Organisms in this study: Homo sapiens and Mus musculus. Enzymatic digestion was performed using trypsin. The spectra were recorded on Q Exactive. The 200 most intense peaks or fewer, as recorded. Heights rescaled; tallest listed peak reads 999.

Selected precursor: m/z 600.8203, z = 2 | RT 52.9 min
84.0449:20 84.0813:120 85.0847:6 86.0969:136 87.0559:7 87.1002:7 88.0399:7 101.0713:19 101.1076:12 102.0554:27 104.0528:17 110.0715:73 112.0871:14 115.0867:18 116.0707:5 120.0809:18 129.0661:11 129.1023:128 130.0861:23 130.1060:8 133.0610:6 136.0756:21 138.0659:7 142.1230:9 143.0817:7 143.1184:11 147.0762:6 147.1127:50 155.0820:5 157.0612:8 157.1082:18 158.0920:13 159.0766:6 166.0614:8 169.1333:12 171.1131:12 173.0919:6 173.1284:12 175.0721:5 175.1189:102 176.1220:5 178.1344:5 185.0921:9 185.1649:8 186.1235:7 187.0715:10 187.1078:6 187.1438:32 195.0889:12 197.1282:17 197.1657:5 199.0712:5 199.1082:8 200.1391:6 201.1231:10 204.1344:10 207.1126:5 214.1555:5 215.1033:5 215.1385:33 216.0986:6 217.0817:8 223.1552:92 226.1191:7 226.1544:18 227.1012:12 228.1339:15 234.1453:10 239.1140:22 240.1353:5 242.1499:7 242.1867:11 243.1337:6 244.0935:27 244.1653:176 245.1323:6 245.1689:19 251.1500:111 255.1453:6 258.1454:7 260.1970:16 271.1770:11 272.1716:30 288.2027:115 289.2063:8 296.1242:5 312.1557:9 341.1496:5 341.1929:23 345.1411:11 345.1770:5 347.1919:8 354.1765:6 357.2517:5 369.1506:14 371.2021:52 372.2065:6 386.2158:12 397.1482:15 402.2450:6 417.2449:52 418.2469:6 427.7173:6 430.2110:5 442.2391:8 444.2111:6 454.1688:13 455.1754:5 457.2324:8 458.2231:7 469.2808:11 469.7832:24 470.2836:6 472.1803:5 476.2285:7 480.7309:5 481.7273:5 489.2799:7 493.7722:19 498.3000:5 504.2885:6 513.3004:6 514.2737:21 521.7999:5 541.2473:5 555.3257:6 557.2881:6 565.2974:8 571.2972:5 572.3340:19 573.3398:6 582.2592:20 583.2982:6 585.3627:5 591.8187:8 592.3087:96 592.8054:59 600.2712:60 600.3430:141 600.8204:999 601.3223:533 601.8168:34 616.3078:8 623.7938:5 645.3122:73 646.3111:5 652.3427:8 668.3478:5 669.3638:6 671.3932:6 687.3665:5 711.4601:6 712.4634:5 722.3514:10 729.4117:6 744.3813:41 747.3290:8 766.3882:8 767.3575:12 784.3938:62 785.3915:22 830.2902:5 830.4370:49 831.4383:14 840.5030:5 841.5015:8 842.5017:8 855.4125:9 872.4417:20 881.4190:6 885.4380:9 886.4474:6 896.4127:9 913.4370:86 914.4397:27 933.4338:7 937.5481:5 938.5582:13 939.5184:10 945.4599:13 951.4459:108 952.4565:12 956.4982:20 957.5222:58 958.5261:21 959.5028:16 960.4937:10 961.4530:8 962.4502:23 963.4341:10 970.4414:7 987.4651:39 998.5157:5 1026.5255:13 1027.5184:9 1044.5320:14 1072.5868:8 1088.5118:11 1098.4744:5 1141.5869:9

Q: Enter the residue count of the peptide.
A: 10 amino acid residues.

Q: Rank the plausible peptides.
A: RVDALNDEIR (prob. 99%)

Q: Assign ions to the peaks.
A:
m/z 175.1189: y1 +R
m/z 288.2027: y2 +I
m/z 417.2449: y3 +E
m/z 830.4370: y7
m/z 945.4599: y8 +D
m/z 1044.5320: y9 +V
m/z 371.2021: b3 +RVD
m/z 442.2391: b4 +A
m/z 555.3257: b5 +L
m/z 669.3638: b6 +N
m/z 784.3938: b7 +D
m/z 913.4370: b8 +E
m/z 1026.5255: b9 +I
m/z 157.1082: y1-18
m/z 158.0920: y1-17
m/z 271.1770: y2-17
m/z 354.1765: b3-17
m/z 652.3427: b6-17
m/z 766.3882: b7-18
m/z 896.4127: b8-17
m/z 885.4380: a8
m/z 591.8187: prec-18(2+)
m/z 592.3087: prec-17(2+)
m/z 600.8204: prec(2+)
m/z 84.0449: imm E-18
m/z 86.0969: imm L/I
m/z 87.0559: imm N
m/z 88.0399: imm D
m/z 102.0554: imm E
m/z 112.0871: imm R-17
m/z 87.1002: imm L/I+i
m/z 176.1220: y1+i
m/z 289.2063: y2+i
m/z 372.2065: b3+i
m/z 418.2469: y3+i
m/z 592.8054: prec-17(2+)+i
m/z 601.3223: prec(2+)+i
m/z 785.3915: b7+i
m/z 831.4383: y7+i
m/z 886.4474: a8+i
m/z 914.4397: b8+i
Another precursor seems to contribute: LTDQVMQNPR (2+, m/z 601.30): b2 215.1385, y2 272.1716, y3 386.2158, b4 458.2231, y4 514.2737, b5 557.2881, y5 645.3122, y6 744.3813, y7 872.4417, y8 987.4651, y9 1088.5118